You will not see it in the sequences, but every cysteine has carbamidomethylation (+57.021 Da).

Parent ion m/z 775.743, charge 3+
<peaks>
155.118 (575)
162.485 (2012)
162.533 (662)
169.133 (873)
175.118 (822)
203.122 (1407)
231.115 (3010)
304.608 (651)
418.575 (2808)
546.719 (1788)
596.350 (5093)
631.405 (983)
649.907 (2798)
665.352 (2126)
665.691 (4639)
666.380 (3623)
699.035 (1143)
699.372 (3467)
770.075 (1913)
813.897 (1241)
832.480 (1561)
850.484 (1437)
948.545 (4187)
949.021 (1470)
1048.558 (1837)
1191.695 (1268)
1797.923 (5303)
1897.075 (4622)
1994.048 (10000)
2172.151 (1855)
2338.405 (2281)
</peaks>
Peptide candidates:
1. VMTPVTSGKTS[Phospho]PVKHVPQPVR (confidence 50%)
2. VMTPVTS[Phospho]GKTSPVKHVPQPVR (confidence 15%)
3. VMTPVTSGKT[Phospho]SPVKHVPQPVR (confidence 10%)
4. VMTPVT[Phospho]SGKTSPVKHVPQPVR (confidence 10%)
Precursor neutral mass: 2324.207 Da
Assigned peaks, taking the likeliest candidate:
- 175.118: y(1)
- 596.350: y(5)
- 832.480: y(7)
- 1797.923: y(16)
- 1994.048: y(18)
- 665.352: y(18)+++
- 699.035: y(19)+++
- 231.115: b(2)
- 850.484: y(16)-H3PO4++
- 948.545: y(18)-H3PO4++
- 203.122: a(2)
- 770.075: precursor-NH3+++
- 665.691: y(18)+++ M+1

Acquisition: The sample was obtained from Carassius carassius. The sample: material: brain; extract: phosphopeptides (TiO2 enrichment). Proteins were proteolysed with trypsin. The measurements were made on Q Exactive.